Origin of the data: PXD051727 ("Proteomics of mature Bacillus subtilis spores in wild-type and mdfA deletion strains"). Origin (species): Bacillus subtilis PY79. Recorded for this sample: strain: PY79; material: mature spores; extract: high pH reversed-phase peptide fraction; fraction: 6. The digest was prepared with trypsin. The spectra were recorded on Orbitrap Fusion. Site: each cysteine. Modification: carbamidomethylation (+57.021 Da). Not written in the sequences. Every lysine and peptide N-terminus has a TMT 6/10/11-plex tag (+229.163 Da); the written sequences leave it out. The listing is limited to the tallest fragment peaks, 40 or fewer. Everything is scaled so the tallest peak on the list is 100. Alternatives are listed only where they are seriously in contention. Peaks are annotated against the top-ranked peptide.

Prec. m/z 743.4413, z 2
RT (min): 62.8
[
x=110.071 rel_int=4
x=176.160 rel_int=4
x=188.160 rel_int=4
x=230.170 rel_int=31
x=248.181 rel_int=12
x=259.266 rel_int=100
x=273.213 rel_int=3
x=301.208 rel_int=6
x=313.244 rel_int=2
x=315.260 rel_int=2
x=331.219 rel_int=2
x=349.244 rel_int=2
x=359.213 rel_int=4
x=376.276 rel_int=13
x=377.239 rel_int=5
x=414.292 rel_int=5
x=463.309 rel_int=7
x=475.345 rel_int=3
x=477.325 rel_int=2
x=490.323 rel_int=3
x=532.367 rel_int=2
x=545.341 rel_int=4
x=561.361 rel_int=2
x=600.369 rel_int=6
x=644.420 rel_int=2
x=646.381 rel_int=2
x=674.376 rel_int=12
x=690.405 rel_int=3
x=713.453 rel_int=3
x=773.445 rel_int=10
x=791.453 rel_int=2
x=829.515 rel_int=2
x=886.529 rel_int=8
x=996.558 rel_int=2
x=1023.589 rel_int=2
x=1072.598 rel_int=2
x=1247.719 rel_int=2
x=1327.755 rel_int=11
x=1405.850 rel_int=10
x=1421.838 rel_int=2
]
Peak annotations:
230.170,whole tag
376.276,y1
674.376,b4
773.445,b5
886.529,b6
463.309,y2
600.369,y3
301.208,b1
414.292,b2
110.071,imm H
713.453,y4
273.213,a1
646.381,a4
1023.589,b7
1072.598,y7
Best hit: ALMEVLHSK
Estimated probability: 90%
Theoretical neutral mass: 1484.8791 Da | Error: -7.4 ppm | Backbone bonds with an ion: 7 of 8 | Measured neutral mass: 1484.868 Da | Order not shown by the fragments: M3-E4